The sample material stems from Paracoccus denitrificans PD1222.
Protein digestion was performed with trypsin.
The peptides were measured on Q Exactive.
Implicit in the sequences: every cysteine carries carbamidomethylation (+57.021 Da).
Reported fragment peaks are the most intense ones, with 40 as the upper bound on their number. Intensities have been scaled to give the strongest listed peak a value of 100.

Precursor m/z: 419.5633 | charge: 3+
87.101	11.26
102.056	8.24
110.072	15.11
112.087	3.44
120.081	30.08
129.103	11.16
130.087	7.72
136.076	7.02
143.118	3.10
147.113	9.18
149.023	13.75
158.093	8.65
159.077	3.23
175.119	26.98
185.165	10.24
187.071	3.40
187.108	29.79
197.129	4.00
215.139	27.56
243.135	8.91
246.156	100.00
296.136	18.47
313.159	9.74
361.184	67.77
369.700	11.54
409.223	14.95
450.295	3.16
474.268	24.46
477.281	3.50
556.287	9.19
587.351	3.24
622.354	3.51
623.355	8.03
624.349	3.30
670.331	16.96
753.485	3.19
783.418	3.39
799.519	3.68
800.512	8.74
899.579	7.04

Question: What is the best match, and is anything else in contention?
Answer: ASHLFNLLDAR (firm)

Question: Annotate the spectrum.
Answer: [(110.072, "imm. H"), (112.087, "imm. R-NH3"), (120.081, "imm. F"), (158.093, "y(1)-NH3"), (159.077, "b(2)"), (175.119, "y(1)"), (187.071, "internal DA"), (246.156, "y(2)"), (296.136, "b(3)"), (361.184, "y(3)"), (409.223, "b(4)"), (474.268, "y(4)"), (556.287, "b(5)"), (587.351, "y(5)"), (670.331, "b(6)"), (783.418, "b(7)")]

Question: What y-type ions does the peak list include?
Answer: y1, y2, y3, y4 and y5.

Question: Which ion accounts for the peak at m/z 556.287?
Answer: The peak at m/z 556.287 is assigned to b(5), which represents the first 5 residues (ASHLF), charge 1+.

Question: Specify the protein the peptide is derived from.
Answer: Glycine--tRNA ligase alpha subunit (glyQ, A1AZF6), residues 266 to 276.

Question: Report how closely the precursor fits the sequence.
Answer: The error is +0.6 ppm relative to the theoretical m/z of 419.5630.